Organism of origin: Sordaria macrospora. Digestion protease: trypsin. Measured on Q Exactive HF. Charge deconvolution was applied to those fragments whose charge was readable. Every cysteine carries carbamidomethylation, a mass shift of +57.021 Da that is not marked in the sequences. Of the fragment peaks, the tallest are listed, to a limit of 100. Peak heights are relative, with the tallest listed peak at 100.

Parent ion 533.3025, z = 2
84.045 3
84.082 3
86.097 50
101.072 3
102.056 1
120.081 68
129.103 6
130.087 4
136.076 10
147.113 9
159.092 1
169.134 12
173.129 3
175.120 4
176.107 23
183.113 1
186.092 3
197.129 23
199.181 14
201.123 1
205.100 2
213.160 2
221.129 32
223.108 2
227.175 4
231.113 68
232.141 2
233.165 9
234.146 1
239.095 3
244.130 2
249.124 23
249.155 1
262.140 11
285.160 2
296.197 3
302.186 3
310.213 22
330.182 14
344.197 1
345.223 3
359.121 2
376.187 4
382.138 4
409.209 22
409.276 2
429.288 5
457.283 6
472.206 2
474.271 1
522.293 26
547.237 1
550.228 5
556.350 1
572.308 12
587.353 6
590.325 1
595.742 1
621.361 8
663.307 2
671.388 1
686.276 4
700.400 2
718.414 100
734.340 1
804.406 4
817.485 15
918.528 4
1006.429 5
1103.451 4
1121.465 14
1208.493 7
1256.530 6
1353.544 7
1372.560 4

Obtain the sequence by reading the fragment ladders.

Neutral precursor mass: 1064.590 Da, from m/z 533.3025 at charge 2+.

y series read C-terminus first; origin at water plus a proton (19.018):
y1 147.113: +128.095 = K
y2 262.140: +115.027 = D
y3 409.209: +147.069 = F
y4 522.293: +113.084 = L/I
y5 621.361: +99.068 = V
y6 718.414: +97.053 = P
y7 817.485: +99.071 = V
y8 918.528: +101.043 = T
What remains between the final y ion and the whole peptide (MH+)? 147.07 = F

The matched sequence, FTVPVLFDK, has a theoretical mass of 1064.591 Da. The steps do not tell L from I, so the letters chosen there are not shown by the ladders.

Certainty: 0.99
Fragment annotation:
718.41,y6
120.08,Imm-F
231.11,b2-H2O
86.10,Imm-L/I
221.13,a2
522.29,y4
197.13,internal VP
249.12,b2
310.21,internal PVL
409.21,y3
817.49,y7
330.18,b3-H2O
572.31,internal PVLFD
169.13,internal VP-CO
262.14,y2
147.11,y1
621.36,y5
457.28,internal PVLF
129.10,y1-H2O
918.53,y8
376.19,internal LFD
130.09,y1-NH3
84.08,Imm-K-NH3
296.20,internal VPV
173.13,internal TV-CO
244.13,y2-H2O
700.40,y6-H2O
213.16,internal VL
183.11,internal TV-H2O
201.12,internal TV